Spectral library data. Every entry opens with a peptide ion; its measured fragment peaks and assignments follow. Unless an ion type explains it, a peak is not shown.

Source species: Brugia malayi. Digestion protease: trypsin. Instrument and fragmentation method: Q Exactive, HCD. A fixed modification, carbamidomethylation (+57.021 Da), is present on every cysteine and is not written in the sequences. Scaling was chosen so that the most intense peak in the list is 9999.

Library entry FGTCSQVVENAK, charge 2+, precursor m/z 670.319
101.071,879 imm(Q)
120.080,9999 imm(F)
129.102,2477 y1-H2O
130.086,1738 y1-NH3
131.081,463 GT-CO internal
133.042,3020 imm(C(cam))
141.065,572 GT-H2O internal
147.112,2522 y1
159.076,892 GT internal
177.101,1507 a2
198.086,456 SQ-H2O internal
200.138,832 y2-H2O
201.122,713 y2-NH3
205.096,2881 b2
216.097,2265 SQ internal
218.149,2037 y2
220.074,483 CS-CO internal
228.133,590 QV internal
229.117,689 VE internal
248.069,532 CS internal
262.084,905 TC internal
288.133,698 b3-H2O
297.118,445 ENA-H2O internal
306.143,1015 b3
315.129,455 ENA internal
315.165,2195 y3-NH3
332.191,2492 y3
343.160,684 VEN internal
358.117,723 CSQ-H2O internal
376.127,1130 CSQ internal
443.222,1061 y4-H2O
461.233,2820 y4
559.267,973 y10-H2O(2+)
560.301,3335 y5
568.273,720 y10(2+)
587.776,462 y11-H2O(2+)
659.369,2156 y6
661.311,1927 precursor-H2O(2+)
770.401,818 y7-NH3
787.426,1036 y7
874.459,3149 y8
1034.489,1340 y9
1192.558,521 y11
Probability: 99%

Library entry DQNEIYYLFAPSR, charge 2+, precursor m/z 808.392
101.071,781 imm(Q)
102.055,1025 imm(E)
120.080,3318 imm(F)
136.075,7865 imm(Y)
158.092,1413 y1-NH3
175.118,2871 y1
185.091,1033 PS internal
216.097,1224 a2
226.081,2484 b2-H2O
227.065,2654 b2-NH3
244.092,7958 b2
245.123,1368 y2-NH3
249.158,1678 IY-CO internal
262.150,644 y2
277.153,1318 IY internal
299.137,2020 YY-CO internal
327.132,1700 YY internal
339.164,624 NEI-H2O internal
341.107,1324 b3-NH3
342.175,2998 y3-NH3
357.174,1780 NEI internal
358.134,1968 b3
359.202,5444 y3
413.212,795 y4-NH3
430.239,5375 y4
440.214,818 IYY internal
459.180,723 a4
470.150,851 b4-NH3
487.175,4067 b4
577.306,4030 y5
600.259,976 b5
690.388,3869 y6
853.452,5195 y7
1016.515,9999 y8
1129.598,2873 y9
1258.636,605 y10
1372.676,1299 y11
Probability: 99%